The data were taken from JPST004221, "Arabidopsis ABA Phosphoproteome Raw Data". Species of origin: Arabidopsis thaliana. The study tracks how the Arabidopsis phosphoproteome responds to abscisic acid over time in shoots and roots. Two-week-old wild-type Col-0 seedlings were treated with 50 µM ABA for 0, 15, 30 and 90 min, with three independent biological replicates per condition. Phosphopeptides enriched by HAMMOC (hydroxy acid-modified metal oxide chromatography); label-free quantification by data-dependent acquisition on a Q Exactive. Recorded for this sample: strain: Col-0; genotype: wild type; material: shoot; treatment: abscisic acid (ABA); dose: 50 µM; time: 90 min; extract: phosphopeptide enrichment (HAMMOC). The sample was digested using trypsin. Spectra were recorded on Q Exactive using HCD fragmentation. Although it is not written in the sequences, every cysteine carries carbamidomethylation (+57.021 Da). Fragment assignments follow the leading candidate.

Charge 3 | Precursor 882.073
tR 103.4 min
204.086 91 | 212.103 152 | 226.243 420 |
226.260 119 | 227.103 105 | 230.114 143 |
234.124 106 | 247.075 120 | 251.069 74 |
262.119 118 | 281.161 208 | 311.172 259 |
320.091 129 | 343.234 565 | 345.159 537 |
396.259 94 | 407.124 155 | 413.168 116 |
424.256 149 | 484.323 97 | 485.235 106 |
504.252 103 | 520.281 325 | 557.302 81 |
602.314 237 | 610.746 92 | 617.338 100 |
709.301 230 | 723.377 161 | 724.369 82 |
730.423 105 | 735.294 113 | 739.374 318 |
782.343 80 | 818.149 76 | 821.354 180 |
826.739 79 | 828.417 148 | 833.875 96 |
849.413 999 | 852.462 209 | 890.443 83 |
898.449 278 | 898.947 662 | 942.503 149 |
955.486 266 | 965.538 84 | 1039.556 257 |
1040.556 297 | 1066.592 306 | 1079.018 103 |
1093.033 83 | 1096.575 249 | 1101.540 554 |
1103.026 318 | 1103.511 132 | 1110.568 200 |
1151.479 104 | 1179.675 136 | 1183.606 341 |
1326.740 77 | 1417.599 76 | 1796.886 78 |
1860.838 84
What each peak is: {"y3": 343.23, "y6": 602.31, "y7": 739.37, "y8": 852.46, "y9": 965.54, "y10": 1066.59, "y11": 1179.68, "y12": 1326.74, "y20^2+": 1101.54, "b20^2+": 1151.48, "y20-NH3^2+": 1093.03, "b3-H3PO4": 345.16, "b11-H3PO4^2+": 610.75, "prec-H3PO4^3+": 849.41}
Best candidate: S[Phospho]M[Oxidation]KPSFDADNEFITLLHGSDPVK - 90%
Modified residues: phosphorylation on S1 and oxidation on M2 | Calculated mass: 2643.1928 Da | Share of listed intensity explained: 34% | Observed mass: 2643.197 Da | Stretches of unproven order: S1-K3, P4-E11, G18-D20, P21-K23